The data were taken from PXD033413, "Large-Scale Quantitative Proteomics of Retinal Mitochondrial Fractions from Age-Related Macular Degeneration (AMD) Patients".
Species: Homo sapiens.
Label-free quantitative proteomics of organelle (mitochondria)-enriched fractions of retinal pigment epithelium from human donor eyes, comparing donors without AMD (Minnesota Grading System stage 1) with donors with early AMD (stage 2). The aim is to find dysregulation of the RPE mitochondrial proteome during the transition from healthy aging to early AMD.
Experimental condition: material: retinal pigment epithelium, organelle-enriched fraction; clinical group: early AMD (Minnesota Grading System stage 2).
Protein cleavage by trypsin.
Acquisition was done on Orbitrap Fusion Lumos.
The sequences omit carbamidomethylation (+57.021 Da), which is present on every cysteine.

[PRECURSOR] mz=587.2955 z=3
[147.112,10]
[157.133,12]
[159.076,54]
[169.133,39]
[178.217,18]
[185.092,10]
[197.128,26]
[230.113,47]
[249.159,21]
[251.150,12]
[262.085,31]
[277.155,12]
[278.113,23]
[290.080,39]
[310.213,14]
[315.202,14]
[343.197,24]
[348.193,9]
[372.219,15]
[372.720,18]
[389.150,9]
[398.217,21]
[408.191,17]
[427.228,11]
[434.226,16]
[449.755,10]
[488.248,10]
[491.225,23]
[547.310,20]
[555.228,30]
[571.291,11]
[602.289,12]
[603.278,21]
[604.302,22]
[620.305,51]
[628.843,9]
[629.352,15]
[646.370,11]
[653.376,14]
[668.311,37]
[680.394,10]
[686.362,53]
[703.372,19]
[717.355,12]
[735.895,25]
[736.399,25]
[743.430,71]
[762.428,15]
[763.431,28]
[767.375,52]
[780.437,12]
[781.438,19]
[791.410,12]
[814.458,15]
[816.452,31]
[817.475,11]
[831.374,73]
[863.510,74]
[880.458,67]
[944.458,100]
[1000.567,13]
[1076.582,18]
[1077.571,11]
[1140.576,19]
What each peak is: y7 at 944.46; y6 at 831.37; y7-CH4SO at 880.46; b2 at 159.08; y6-CH4SO at 767.38; b6 at 620.31; b3 at 230.11; y5 at 668.31; y4 at 555.23; b4 at 343.20; y4(2+) at 278.11; y4-CH4SO at 491.23; b6-NH3 at 603.28; y9 at 1140.58; y9-CH4SO at 1076.58; y3 at 408.19; a4 at 315.20; int PVI at 310.21; b6-H2O at 602.29; b7 at 717.36; b5-H2O at 488.25; y1 at 147.11; int AIY at 348.19
Proposed peptide: SAAIYNPVIYIM[Oxidation]M[Oxidation]NK
Match confidence: almost certain
Calculated monoisotopic mass: 1758.8685 Da
Protein's organism: Homo sapiens
Observed mass: 1758.865 Da
Residues whose order the peaks leave open: S1-A2, Y5-N6, M13-N14
Probably mixed in: IHFPLATYAPVISAEK (3+), giving b2 at 251.15; b3 at 398.22; y4 at 434.23; y5 at 547.31; y7 at 743.43; b7 at 780.44